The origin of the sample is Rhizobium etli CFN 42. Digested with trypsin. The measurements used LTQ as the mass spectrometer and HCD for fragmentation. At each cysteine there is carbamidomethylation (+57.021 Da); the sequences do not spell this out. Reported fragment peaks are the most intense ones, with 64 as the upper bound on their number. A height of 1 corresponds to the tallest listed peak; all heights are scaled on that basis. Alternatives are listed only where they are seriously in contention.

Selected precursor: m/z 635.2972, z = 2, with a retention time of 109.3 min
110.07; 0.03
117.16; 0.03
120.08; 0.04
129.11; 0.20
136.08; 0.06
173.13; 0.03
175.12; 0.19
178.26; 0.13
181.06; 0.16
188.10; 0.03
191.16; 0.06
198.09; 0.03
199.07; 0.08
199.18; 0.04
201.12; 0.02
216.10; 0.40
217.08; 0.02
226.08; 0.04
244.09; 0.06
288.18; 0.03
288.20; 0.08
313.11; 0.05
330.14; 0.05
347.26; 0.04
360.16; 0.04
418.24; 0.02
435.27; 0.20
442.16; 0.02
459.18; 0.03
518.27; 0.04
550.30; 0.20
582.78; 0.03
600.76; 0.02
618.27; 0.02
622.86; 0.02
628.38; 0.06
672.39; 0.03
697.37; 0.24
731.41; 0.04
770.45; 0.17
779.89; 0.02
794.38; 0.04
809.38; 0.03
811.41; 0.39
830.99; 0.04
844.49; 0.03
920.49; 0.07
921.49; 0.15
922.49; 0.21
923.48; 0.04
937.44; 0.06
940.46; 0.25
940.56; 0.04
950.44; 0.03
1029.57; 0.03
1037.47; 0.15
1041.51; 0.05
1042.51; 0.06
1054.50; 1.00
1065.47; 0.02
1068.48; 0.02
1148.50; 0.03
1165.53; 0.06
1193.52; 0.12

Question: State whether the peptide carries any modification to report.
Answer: None to report.

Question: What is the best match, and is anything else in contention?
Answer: SQNENFDFLR, confident

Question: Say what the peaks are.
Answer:
- 175.12: y1
- 288.20: y2
- 435.27: y3
- 550.30: y4
- 697.37: y5
- 811.41: y6
- 940.46: y7
- 1054.50: y8
- 216.10: b2
- 330.14: b3
- 459.18: b4
- 418.24: y3-NH3
- 794.38: y6-NH3
- 1037.47: y8-NH3
- 1165.53: y9-NH3
- 582.78: y9-H2O²⁺
- 198.09: b2-H2O
- 199.07: b2-NH3
- 313.11: b3-NH3
- 442.16: b4-NH3
- 188.10: a2
- 226.08: int(NE-H2O)
- 244.09: int(NE)
- 120.08: Imm-F

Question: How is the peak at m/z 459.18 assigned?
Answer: m/z 459.18: b4, the first 4 residues (SQNE), charge 1+.

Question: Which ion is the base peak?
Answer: m/z 1054.50: y8, the last 8 residues (NENFDFLR), charge 1+.

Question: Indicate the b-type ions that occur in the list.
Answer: b2, b3 and b4.